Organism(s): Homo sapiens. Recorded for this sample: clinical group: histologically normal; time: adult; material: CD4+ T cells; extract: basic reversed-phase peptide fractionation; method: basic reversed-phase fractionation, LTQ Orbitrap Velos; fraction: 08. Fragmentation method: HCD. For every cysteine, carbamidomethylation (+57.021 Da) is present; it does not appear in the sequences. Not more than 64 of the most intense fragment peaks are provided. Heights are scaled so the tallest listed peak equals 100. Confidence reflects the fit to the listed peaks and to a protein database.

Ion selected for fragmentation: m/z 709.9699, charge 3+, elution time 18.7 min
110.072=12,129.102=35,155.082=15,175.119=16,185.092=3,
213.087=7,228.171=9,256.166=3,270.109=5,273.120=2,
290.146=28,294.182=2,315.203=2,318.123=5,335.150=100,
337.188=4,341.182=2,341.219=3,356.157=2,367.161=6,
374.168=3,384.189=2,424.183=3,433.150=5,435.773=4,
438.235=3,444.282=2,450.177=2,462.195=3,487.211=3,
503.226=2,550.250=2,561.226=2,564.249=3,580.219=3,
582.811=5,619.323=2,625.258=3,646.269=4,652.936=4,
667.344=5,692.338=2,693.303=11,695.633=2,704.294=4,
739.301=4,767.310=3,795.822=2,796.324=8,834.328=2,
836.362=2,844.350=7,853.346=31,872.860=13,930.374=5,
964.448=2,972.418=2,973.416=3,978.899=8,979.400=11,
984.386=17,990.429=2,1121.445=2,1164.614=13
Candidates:
  [+43.0058]-KPDGPGGGPGGSHMGGNYGDDR, probability 99%
PTMs: carbamylation on the N-terminus | Elemental formula: C85H126N30O33S | Calculated mass: 2126.8824 Da | Precursor error: +2.6 ppm | Protein's organism: Homo sapiens | Neutral mass: 2126.888 Da | Order not fixed by the main ion series: G7-S12, G19-D20
Fragment matches: 110.072 is imm(H), 175.119 is y1, 270.109 is internal-PDG, 273.120 is y2-NH3, 290.146 is y2, 367.161 is b3-NH3, 384.189 is b3, 424.183 is b4-NH3, 462.195 is y4, 561.226 is y10^2, 564.249 is b13-NH3^2, 625.258 is y5, 652.936 is y21^3, 704.294 is prec-NH3^3, 739.301 is y6, 767.310 is y16^2, 795.822 is y17^2, 796.324 is y7, 844.350 is y18^2, 853.346 is y8, 872.860 is y19^2, 930.374 is y20^2, 978.899 is y21^2, 979.400 is y21^2 13C, 984.386 is y9, 990.429 is b12-NH3, 1121.445 is y10